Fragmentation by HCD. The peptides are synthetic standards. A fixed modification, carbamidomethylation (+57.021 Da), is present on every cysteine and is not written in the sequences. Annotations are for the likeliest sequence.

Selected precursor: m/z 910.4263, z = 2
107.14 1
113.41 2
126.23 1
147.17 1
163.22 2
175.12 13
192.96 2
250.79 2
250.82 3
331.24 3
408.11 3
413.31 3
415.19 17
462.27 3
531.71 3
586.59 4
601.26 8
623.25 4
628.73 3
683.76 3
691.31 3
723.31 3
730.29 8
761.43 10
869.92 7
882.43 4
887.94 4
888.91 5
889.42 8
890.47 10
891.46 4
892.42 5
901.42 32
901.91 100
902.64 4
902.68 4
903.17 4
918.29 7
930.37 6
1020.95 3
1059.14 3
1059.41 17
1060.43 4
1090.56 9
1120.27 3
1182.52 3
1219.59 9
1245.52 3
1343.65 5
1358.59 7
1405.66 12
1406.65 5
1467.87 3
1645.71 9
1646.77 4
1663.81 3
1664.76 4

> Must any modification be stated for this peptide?
No, nothing to report.

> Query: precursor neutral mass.
Mass (neutral) 1818.838 Da, computed as (m/z − 1.00728) × 2.

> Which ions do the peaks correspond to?
175.12 y1; 462.27 y4; 761.43 y6; 890.47 y7; 1090.56 y9; 1219.59 y10; 1405.66 y12; 415.19 b3; 601.26 b5; 730.29 b6; 930.37 b8; 1059.41 b9; 1245.52 b10; 623.25 b10++; 1358.59 b11; 723.31 b12++; 1645.71 b14; 901.42 prec-H2O++; 901.91 prec-NH3++

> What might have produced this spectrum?
REEGEEAEEWLSSLR
P(correct): 0.99
Could also be: none found

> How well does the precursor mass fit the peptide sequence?
Since the calculated m/z is 910.4265, the error works out to -0.2 ppm.

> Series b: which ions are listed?
b3, b5, b6, b8, b9, b10, b11, b12 and b14.

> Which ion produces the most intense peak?
The ion at m/z 901.91 is prec-NH3++, corresponding to the whole peptide after loss of ammonia.

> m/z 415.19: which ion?
The ion b3 accounts for m/z 415.19: the first 3 residues (REE), charge 1+.